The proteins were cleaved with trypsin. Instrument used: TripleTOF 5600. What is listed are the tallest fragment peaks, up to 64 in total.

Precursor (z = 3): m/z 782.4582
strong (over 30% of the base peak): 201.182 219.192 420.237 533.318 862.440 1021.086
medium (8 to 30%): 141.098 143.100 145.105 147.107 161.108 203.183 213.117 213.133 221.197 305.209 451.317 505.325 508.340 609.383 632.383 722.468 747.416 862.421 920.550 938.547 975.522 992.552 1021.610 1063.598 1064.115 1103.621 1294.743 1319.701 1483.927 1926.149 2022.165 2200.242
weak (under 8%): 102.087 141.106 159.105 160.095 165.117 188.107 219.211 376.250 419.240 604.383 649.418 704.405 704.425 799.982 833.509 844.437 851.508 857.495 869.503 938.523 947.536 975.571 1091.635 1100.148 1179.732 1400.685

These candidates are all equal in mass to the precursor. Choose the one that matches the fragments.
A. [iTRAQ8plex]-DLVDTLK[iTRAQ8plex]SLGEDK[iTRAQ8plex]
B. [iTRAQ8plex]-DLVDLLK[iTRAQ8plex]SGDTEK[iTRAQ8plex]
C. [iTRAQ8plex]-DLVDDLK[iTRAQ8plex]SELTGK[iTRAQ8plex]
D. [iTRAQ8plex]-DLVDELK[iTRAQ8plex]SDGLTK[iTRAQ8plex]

C, which is [iTRAQ8plex]-DLVDDLK[iTRAQ8plex]SELTGK[iTRAQ8plex].

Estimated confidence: 99%
Matched peaks:
y1 451.317
y2 508.340
y3 609.383
y4 722.468
y5 851.508
y6 938.547
y8 1483.927
y9²⁺ 799.982
y10²⁺ 857.495
y12 1926.149
b1 420.237
b2 533.318
b3 632.383
b4 747.416
b5 862.440
b6 975.522
b7²⁺ 704.425
y5-H2O 833.509
y6-H2O 920.550
b5-H2O 844.437
a2 505.325
a6 947.536
tag ion 305.209